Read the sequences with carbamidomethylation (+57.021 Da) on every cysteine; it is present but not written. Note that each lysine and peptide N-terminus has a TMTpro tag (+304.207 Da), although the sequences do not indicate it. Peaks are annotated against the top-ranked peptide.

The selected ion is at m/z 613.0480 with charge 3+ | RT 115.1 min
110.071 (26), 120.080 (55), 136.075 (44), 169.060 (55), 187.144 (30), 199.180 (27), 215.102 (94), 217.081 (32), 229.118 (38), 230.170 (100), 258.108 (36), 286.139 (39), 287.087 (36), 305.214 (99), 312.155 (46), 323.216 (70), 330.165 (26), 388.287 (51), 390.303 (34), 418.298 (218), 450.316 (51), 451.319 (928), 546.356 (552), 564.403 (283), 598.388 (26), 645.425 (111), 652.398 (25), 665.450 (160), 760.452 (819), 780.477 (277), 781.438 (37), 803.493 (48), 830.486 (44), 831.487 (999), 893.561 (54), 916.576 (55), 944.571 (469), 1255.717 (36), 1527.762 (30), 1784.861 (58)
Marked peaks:
internal VD 215.10
internal DT 217.08
internal ID 229.12
internal VDA 286.14
intact tag 305.21
internal IDT-18 312.16
internal IDT 330.17
a1 390.30
b1 418.30
y1 451.32
b2 546.36
y2 564.40
b3 645.43
y3 665.45
b4 760.45
y4 780.48
a5 803.49
b5 831.49
y5 893.56
a6 916.58
b6 944.57
b9-18 1255.72
First choice: LQVDALIDTIK
ID confidence: 0.99
Formula: C71[13C]14H147N15[15N]4O24
Monoisotopic mass: 1836.1217 Da
Mass error: +0.2 ppm
Matched intensity: 87%
Cleavages seen: 10 of 10
Source protein: Unconventional myosin-XVIIIa (Myo18a, Q9JMH9)
Protein positions: 1023-1033
Protein's organism: Mus musculus
Observed mass: 1836.122 Da
Order not shown by the fragments: none

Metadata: Sample organism: Mus musculus. The enzyme used for digestion was trypsin. Instrument: Orbitrap Fusion Lumos.